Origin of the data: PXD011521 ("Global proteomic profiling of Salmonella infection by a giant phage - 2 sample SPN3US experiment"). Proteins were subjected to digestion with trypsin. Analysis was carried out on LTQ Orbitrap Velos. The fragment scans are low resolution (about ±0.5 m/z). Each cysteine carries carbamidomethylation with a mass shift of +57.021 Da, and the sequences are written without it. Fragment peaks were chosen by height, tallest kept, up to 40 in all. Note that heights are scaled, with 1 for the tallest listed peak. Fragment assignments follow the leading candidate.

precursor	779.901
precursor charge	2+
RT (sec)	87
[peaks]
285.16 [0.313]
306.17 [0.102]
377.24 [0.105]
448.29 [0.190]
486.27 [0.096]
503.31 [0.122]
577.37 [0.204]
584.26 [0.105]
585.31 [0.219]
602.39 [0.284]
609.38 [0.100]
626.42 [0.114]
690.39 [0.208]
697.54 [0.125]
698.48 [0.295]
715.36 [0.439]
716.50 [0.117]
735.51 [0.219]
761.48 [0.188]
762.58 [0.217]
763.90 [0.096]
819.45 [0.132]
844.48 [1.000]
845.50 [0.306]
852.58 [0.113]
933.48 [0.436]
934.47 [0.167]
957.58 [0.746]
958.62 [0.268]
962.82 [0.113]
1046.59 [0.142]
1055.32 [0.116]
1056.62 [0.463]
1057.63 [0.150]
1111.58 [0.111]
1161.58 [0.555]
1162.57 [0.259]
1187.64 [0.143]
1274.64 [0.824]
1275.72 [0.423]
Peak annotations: 306.17 (y2 +MR), 377.24 (y3 +A), 448.29 (y4 +A), 577.37 (y5 +E), 690.39 (y6 +L), 819.45 (y7 +E), 933.48 (y8 +N), 1046.59 (y9 +L), 1161.58 (y10 +D), 1274.64 (y11 +I), 285.16 (b3 +NGI), 626.42 (b6 +IDL), 1111.58 (b10), 609.38 (b6-NH3), 934.47 (y8 isotope), 1162.57 (y10 isotope), 1275.72 (y11 isotope)
First choice: NGIIDLNELEAAMR
Match confidence: good, 90%
PTMs: none; Formula: C65H111N19O23S; Monoisotopic mass: 1557.7821 Da; Matched intensity: 42%; Observed mass: 1557.787 Da